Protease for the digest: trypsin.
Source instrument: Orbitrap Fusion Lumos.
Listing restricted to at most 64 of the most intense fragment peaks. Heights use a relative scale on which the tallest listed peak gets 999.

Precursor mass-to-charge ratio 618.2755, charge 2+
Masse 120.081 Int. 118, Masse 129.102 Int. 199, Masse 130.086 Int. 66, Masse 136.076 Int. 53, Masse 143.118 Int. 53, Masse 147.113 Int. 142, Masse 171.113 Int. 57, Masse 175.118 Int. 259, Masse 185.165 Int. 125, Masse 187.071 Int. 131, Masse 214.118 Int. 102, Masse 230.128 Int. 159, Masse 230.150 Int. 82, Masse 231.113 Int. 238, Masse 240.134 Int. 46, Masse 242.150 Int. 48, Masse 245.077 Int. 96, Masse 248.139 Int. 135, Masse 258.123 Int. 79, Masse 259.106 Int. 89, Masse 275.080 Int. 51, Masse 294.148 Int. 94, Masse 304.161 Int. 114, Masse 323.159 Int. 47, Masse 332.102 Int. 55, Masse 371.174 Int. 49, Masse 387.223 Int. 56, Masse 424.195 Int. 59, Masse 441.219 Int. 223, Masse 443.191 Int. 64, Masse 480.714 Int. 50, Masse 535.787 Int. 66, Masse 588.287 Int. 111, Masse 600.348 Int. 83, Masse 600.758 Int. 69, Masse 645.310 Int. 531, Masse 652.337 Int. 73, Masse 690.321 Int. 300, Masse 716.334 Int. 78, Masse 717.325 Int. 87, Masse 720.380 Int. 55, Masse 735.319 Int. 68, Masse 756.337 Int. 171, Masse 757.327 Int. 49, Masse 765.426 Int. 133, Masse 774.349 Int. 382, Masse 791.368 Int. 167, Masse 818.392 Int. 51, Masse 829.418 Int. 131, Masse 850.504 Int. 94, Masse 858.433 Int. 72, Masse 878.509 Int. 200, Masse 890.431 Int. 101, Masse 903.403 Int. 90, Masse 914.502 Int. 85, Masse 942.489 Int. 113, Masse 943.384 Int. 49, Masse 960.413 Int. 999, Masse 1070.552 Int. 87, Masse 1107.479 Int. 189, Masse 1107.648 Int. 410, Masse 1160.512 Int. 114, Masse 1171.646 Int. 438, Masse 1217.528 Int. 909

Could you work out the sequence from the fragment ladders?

Neutral precursor mass: 1234.536 Da, from m/z 618.2755 at charge 2+.

Here is the y series, read from the C-terminus and starting from water plus a proton (19.018):
y1 175.118: +156.100 = R
y2 304.161: +129.043 = E
y3 441.219: +137.058 = H
y4 588.287: +147.068 = F
y5 645.310: +57.023 = G
y6 774.349: +129.039 = E
y7 903.403: +129.054 = E
y8 960.413: +57.010 = G
y9 1107.479: +147.066 = F
Whole peptide (MH+) minus the last y ion: 128.06 = Q

We match the spectrum to QFGEEGFHER, calculated mass 1234.537 Da.

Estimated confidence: almost certain, 99%
Fragment matches: 175.118 (y1), 304.161 (y2), 441.219 (y3), 588.287 (y4), 645.310 (y5), 323.159 (y5++), 774.349 (y6), 903.403 (y7), 960.413 (y8), 480.714 (y8++), 1107.479 (y9), 424.195 (y3-NH3), 756.337 (y6-H2O), 757.327 (y6-NH3), 443.191 (y7-H2O++), 943.384 (y8-NH3), 258.123 (b2-H2O), 259.106 (b2-NH3), 248.139 (a2), 120.081 (immonium F)